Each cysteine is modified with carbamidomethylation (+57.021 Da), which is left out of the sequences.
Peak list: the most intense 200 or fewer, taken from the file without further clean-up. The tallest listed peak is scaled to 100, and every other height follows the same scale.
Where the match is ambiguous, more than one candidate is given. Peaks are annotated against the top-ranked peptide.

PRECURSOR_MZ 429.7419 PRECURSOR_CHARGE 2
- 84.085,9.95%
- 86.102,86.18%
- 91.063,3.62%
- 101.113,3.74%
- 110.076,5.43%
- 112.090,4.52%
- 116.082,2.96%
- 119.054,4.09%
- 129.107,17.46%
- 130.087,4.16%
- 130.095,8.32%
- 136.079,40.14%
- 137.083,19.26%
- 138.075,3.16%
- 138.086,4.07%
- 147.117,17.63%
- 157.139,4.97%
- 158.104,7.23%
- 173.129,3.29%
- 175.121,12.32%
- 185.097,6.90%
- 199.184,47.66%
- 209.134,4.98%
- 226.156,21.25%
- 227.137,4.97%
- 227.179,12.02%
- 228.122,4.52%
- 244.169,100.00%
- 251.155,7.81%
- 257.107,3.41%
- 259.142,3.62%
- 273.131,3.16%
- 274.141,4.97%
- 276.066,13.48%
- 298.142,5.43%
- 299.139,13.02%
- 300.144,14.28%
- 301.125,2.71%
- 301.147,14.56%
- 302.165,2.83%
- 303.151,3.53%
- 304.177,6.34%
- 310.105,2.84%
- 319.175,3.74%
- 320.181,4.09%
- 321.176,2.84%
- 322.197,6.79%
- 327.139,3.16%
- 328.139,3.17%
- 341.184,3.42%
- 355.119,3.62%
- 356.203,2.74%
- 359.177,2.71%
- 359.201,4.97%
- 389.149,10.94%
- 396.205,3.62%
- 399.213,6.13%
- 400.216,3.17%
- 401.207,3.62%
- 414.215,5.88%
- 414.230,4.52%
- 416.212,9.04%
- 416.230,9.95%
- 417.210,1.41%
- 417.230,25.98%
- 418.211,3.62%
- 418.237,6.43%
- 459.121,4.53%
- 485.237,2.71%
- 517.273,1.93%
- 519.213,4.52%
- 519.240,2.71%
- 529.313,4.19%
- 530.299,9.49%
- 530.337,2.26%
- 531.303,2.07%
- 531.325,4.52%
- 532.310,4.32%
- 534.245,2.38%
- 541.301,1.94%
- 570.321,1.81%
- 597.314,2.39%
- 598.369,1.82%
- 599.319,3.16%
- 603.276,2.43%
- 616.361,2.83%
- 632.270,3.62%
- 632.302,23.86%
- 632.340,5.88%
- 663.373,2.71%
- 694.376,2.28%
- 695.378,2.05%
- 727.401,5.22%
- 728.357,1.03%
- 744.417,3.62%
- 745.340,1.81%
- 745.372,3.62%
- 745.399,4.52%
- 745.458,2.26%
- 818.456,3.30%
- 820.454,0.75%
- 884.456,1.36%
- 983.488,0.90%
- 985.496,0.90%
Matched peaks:
147.117,y_1
244.169,y_2
359.201,y_3
519.213,y_4
632.302,y_5
745.399,y_6
227.179,b_2
130.087,y_1-NH3
226.156,y_2-H2O
227.137,y_2-NH3
341.184,y_3-H2O
727.401,y_6-H2O
728.357,y_6-NH3
597.314,b_5-H2O
694.376,b_6-H2O
199.184,a_2
695.378,b_6-H2O M+1
Peptide: LILCDPK (very likely)
Molecular formula: C38H67N9O11S; Precursor mass error: +1.4 ppm; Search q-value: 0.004; From protein: Bifunctional protein HldE (hldE, O25529); Protein positions: 169-175; Species: Helicobacter pylori

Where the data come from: Recorded for this sample: organism: Helicobacter pylori. Cleavage enzyme: trypsin.